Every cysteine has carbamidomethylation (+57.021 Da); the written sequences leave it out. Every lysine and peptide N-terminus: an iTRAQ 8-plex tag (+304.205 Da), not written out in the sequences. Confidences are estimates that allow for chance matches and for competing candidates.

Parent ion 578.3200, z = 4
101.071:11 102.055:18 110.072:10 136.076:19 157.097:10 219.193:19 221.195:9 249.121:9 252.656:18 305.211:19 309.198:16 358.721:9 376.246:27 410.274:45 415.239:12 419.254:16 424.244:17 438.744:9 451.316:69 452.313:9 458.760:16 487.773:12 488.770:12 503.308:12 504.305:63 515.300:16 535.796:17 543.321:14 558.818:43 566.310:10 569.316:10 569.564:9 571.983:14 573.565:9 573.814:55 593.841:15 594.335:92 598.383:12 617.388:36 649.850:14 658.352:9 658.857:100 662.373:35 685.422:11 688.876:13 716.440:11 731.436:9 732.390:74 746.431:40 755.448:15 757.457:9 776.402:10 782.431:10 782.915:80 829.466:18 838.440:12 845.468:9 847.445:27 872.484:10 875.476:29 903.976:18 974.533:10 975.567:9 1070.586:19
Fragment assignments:
| m/z | ion |
|---|---|
| 451.316 | y1 +K |
| 716.440 | y3 +HQ |
| 358.721 | y3++ |
| 845.468 | y4 +E |
| 458.760 | y5++ +A |
| 515.300 | y6++ +L |
| 558.818 | y7++ +S |
| 594.335 | y8++ +A |
| 658.857 | y9++ +E |
| 732.390 | y10++ +F |
| 782.915 | y11++ +T |
| 847.445 | y12++ +E |
| 903.976 | y13++ +L |
| 376.246 | b1 +A |
| 504.305 | b2 +Q |
| 617.388 | b3 +L |
| 746.431 | b4 +E |
| 649.850 | y9-H2O++ |
| 838.440 | y12-H2O++ |
| 829.466 | b5-H2O |
| 573.814 | precursor-H2O++++ |
| 249.121 | internal TF |
| 101.071 | imm(Q) |
| 102.055 | imm(E) |
| 110.072 | imm(H) |
| 305.211 | tag ion |
Proposed sequence: AQLETFEASLAEHQK - near certain
Modified residues: only the fixed ones
Precursor error: +1.4 ppm
Bonds covered: 13 of 14
Organism: Phaeodactylum tricornutum

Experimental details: The sample comes from Phaeodactylum tricornutum. Sample conditions: material: cells. Protease: trypsin. Instrument | LTQ Orbitrap Velos.